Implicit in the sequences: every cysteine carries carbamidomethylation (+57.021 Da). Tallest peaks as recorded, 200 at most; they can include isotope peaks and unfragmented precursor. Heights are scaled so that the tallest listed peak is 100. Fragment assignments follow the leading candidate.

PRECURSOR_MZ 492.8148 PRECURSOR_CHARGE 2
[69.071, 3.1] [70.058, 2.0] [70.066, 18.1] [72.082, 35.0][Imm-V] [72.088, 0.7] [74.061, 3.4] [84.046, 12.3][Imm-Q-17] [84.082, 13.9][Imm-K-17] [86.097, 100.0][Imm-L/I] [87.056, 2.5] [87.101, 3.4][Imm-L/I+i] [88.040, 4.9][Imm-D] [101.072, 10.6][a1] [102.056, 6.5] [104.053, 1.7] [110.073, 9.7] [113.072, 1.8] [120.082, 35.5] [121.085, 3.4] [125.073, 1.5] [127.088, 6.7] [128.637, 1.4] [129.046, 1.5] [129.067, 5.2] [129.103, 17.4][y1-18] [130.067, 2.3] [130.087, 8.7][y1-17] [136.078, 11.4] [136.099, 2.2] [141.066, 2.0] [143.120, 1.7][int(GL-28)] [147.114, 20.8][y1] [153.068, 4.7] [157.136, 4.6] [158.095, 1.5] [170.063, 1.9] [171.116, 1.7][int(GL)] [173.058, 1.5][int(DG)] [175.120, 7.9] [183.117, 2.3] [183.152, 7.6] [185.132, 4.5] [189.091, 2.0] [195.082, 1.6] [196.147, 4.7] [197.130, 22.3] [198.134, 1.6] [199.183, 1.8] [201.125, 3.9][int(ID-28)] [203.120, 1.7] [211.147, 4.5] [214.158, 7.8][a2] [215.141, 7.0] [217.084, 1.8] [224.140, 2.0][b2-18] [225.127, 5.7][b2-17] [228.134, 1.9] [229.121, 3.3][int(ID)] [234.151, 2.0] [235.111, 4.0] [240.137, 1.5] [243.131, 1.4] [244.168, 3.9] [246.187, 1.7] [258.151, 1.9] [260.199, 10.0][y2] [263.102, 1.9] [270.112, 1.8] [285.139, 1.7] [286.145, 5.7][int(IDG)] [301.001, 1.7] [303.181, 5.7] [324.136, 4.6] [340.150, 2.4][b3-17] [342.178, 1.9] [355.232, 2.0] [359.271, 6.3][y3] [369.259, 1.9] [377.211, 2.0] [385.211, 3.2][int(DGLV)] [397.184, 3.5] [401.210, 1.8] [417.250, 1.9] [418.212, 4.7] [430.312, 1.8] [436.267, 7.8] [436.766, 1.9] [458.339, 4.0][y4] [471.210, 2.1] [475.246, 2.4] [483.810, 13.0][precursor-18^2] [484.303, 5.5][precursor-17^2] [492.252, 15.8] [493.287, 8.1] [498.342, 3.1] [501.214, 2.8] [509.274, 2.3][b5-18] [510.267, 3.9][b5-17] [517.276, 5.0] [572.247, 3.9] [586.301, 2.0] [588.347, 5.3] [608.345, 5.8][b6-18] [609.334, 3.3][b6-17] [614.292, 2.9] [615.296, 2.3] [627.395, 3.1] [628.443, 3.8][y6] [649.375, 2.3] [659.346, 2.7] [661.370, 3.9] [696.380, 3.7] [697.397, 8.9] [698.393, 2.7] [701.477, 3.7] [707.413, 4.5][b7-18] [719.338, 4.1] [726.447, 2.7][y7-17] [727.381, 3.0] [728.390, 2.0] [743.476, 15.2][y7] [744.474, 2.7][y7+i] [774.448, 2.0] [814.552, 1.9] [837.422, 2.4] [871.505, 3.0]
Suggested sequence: QIDGLVVLK
How sure: 0.99
PTMs: none | Monoisotopic mass: 983.6015 Da | Error: +13.7 ppm | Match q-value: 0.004 | Source protein: Eukaryotic translation initiation factor 3 subunit H (EIF3H, O15372) | Location: 40-48 | Observed mass: 983.615 Da | Stretches of unproven order: Q1-I2, G4-L5

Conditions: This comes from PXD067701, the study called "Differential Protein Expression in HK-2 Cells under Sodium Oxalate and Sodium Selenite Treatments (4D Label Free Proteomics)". Source organism: Homo sapiens. Sample conditions: strain: HK-2; material: cells. Proteins were subjected to digestion with trypsin. The spectra come from Q Exactive, and fragmentation was by HCD.